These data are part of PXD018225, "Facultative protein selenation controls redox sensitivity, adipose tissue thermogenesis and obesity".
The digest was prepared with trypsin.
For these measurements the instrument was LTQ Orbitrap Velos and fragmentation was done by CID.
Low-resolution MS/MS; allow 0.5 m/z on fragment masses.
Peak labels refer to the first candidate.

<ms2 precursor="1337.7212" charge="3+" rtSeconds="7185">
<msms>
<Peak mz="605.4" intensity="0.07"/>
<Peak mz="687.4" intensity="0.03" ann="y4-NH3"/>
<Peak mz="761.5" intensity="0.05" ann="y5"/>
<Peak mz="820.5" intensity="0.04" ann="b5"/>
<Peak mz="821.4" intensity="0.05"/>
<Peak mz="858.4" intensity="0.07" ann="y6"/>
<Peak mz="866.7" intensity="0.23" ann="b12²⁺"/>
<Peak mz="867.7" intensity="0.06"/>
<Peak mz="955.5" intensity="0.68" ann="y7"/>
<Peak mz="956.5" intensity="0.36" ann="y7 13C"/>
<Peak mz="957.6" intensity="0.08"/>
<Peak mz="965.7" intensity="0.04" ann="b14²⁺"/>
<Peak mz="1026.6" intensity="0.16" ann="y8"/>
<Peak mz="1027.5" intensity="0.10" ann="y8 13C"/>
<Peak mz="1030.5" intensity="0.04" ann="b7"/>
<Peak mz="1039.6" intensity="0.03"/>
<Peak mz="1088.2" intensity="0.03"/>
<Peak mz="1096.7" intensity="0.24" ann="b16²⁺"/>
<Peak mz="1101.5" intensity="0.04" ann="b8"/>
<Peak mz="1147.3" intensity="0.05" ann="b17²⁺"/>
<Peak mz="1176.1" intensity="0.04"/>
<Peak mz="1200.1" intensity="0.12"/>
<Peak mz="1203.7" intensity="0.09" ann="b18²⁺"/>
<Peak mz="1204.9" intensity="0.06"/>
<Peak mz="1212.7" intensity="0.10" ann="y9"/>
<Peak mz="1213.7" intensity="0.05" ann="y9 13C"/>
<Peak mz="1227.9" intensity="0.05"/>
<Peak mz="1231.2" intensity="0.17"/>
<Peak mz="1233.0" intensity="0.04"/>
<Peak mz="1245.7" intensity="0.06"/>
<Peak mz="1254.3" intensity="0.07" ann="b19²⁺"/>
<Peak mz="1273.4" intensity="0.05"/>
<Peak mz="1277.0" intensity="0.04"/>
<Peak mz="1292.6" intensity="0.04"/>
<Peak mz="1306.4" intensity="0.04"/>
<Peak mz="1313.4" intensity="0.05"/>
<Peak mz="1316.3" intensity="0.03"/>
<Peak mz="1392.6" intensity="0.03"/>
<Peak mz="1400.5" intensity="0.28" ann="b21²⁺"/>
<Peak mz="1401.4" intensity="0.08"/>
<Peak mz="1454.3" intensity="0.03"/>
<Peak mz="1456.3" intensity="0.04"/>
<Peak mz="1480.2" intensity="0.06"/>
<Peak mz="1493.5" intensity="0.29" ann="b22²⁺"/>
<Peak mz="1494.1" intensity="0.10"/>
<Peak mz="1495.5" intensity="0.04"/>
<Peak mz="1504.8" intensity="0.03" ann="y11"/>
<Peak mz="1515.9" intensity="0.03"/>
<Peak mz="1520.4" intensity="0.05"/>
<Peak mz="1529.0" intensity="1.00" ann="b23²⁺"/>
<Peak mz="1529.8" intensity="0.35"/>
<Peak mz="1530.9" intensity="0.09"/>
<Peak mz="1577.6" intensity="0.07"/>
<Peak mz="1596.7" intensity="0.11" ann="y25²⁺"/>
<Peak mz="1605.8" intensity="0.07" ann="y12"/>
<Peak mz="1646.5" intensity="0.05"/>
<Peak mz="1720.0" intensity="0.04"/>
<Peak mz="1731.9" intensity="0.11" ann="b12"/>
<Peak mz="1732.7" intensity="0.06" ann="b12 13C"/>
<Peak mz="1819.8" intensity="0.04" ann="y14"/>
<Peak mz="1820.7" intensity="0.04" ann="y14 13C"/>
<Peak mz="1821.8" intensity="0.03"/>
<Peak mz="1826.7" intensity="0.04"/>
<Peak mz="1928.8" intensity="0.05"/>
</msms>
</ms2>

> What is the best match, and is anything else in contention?
  (tmt)-MIMTNPIATGK(tmt)DPTFDTITYEWAPPGVTQK(tmt) - 99%

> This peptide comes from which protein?
LIM and cysteine-rich domains protein 1 (Lmcd1, Q8VEE1), residues 99 to 128.

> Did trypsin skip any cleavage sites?
1 altogether: after K11.